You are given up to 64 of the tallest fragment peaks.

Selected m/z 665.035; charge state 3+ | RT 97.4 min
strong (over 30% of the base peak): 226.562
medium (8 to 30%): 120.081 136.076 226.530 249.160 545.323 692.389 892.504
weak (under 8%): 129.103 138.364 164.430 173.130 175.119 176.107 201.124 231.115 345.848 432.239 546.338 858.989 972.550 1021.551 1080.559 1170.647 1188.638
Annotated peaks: 120.081 [imm F], 136.076 [imm Y], 173.130 [internal-TV-CO], 175.119 [y1], 201.124 [internal-TV], 249.160 [a2], 432.239 [y3], 545.323 [y4], 546.338 [b4], 692.389 [y5], 858.989 [y14++], 892.504 [y7], 972.550 [b8], 1021.551 [y8], 1188.638 [b10]
Candidate: YILRPETVESLFIAWR
Conf.: 99%
Also possible: nothing close
PTMs: none
Molecular formula: C95H145N23O24
Bonds covered: 9 of 15

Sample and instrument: The sample under study is from Fomitopsis pinicola. Digestion protease: trypsin. The experiment used Orbitrap Exploris 480 as its mass spectrometer.